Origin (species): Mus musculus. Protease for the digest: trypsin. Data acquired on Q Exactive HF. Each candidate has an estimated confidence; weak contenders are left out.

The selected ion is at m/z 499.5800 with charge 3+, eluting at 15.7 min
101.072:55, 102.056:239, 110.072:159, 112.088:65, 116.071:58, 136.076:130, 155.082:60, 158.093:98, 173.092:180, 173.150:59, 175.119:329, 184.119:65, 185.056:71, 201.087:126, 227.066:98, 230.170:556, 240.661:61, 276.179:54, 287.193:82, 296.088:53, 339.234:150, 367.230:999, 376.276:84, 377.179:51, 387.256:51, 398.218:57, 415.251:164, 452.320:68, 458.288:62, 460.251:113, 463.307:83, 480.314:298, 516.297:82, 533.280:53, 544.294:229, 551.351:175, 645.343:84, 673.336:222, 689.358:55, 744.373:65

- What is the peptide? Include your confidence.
  [TMT6plex]-GQEEATQTTM[Oxidation]R
Probability: 99%

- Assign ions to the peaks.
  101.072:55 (immonium Q), 102.056:239 (immonium E), 110.072:159 (unassigned), 112.088:65 (immonium R-NH3), 116.071:58 (unassigned), 136.076:130 (unassigned), 155.082:60 (unassigned), 158.093:98 (y1-NH3), 173.092:180 (unassigned), 173.150:59 (unassigned), 175.119:329 (y1), 184.119:65 (unassigned), 185.056:71 (unassigned), 201.087:126 (unassigned), 227.066:98 (unassigned), 230.170:556 (whole tag), 240.661:61 (unassigned), 276.179:54 (unassigned), 287.193:82 (b1), 296.088:53 (unassigned), 339.234:150 (unassigned), 367.230:999 (unassigned), 376.276:84 (unassigned), 377.179:51 (y6++), 387.256:51 (a2), 398.218:57 (unassigned), 415.251:164 (b2), 452.320:68 (unassigned), 458.288:62 (unassigned), 460.251:113 (y4-CH4SO), 463.307:83 (unassigned), 480.314:298 (unassigned), 516.297:82 (a3), 533.280:53 (unassigned), 544.294:229 (b3), 551.351:175 (unassigned), 645.343:84 (a4), 673.336:222 (b4), 689.358:55 (y6-CH4SO), 744.373:65 (b5)

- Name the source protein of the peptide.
  Xin actin-binding repeat-containing protein 1 (Xirp1, O70373), residues 170 to 180.

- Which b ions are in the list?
  b1, b2, b3, b4 and b5.

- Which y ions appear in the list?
  y1 and y6.

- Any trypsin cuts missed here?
  There are none.